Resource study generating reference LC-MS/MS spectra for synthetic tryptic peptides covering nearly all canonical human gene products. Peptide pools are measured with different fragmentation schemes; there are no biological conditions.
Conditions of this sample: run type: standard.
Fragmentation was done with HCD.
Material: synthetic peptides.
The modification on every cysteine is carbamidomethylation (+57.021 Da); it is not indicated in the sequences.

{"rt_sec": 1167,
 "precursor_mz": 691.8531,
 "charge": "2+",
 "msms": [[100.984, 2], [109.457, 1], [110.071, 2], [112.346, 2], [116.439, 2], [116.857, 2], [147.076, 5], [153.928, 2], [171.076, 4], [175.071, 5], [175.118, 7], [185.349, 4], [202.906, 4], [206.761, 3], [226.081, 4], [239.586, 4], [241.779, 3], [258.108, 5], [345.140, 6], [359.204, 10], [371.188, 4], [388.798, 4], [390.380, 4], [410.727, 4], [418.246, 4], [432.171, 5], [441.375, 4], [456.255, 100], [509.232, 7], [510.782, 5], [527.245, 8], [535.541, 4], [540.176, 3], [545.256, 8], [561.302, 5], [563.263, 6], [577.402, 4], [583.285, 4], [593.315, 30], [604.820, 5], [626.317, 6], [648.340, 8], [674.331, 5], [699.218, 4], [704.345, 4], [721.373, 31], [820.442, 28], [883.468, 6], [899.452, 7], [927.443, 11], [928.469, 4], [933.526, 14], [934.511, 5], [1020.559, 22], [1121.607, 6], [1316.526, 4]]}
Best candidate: SSSTSLVQHPPSR, confident
PTMs: none; Bond coverage: 11 of 12; Observed mass: 1381.692 Da; Order taken from the database: P11-S12
Peak identities:
- y1, 175.118
- y3, 359.204
- y4, 456.255
- y5, 593.315
- y6, 721.373
- y7, 820.442
- y7++, 410.727
- y8, 933.526
- y9, 1020.559
- y9++, 510.782
- y10, 1121.607
- y10++, 561.302
- y11++, 604.820
- y12++, 648.340
- b2, 175.071
- b6, 563.263
- b9, 927.443
- y6-NH3, 704.345
- b4-H2O, 345.140
- b5-H2O, 432.171
- b6-H2O, 545.256
- a2, 147.076
- a9, 899.452
- Imm-H, 110.071